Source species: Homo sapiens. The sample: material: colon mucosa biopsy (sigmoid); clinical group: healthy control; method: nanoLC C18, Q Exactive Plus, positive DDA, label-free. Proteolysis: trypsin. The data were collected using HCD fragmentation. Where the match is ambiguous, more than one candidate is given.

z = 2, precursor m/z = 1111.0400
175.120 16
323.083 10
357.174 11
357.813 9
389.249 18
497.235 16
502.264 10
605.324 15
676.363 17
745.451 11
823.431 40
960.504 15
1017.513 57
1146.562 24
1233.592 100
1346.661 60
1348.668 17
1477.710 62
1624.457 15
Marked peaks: [(175.120, "y1"), (389.249, "y3"), (605.324, "y5"), (676.363, "y6"), (823.431, "y7"), (960.504, "y8"), (1017.513, "y9"), (1146.562, "y10"), (1233.592, "y11"), (1346.661, "y12"), (1477.710, "y13")]
Peptide candidates:
1. LDETGNLMISEGHFASETIR picked at isotope +1 [good]
Modified residues: none
Chemical formula: C94H150N26O34S
Intensity explained: 81%
Species: Homo sapiens
Precursor neutral mass: 2220.065 Da (M+1 peak)
Residues whose order the peaks leave open: L1-L7, S16-E17, T18-I19